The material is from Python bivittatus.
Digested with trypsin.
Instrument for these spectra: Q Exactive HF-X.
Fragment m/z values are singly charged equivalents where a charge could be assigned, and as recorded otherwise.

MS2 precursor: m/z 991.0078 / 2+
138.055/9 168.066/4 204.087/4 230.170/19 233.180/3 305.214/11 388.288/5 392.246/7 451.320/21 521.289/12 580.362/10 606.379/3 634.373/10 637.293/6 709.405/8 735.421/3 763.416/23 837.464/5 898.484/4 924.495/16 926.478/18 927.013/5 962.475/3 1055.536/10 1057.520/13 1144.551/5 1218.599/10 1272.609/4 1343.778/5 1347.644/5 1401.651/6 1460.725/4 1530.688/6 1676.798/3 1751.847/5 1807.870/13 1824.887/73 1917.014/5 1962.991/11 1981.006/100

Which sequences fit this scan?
{"[TMTpro]-SELEYMSQEEK[TMTpro]": "99%"}

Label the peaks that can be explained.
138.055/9 [?] 168.066/4 [?] 204.087/4 [?] 230.170/19 [?] 233.180/3 [?] 305.214/11 [cleaved tag] 388.288/5 [?] 392.246/7 [b1] 451.320/21 [y1] 521.289/12 [b2] 580.362/10 [y2] 606.379/3 [a3] 634.373/10 [b3] 637.293/6 [?] 709.405/8 [y3] 735.421/3 [a4] 763.416/23 [b4] 837.464/5 [y4] 898.484/4 [a5] 924.495/16 [y5] 926.478/18 [b5] 927.013/5 [?] 962.475/3 [?] 1055.536/10 [y6] 1057.520/13 [b6] 1144.551/5 [b7] 1218.599/10 [y7] 1272.609/4 [b8] 1343.778/5 [?] 1347.644/5 [y8] 1401.651/6 [b9] 1460.725/4 [y9] 1530.688/6 [b10] 1676.798/3 [?] 1751.847/5 [?] 1807.870/13 [?] 1824.887/73 [?] 1917.014/5 [?] 1962.991/11 [?] 1981.006/100 [p]

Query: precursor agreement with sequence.
The m/z should be 991.0076 in theory, so the error is +0.2 ppm.

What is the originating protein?
Titin (TTN, A0A9F5I8Y1), residues 31515 to 31525.

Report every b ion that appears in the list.
b1, b2, b3, b4, b5, b6, b7, b8, b9 and b10.

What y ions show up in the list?
y1, y2, y3, y4, y5, y6, y7, y8 and y9.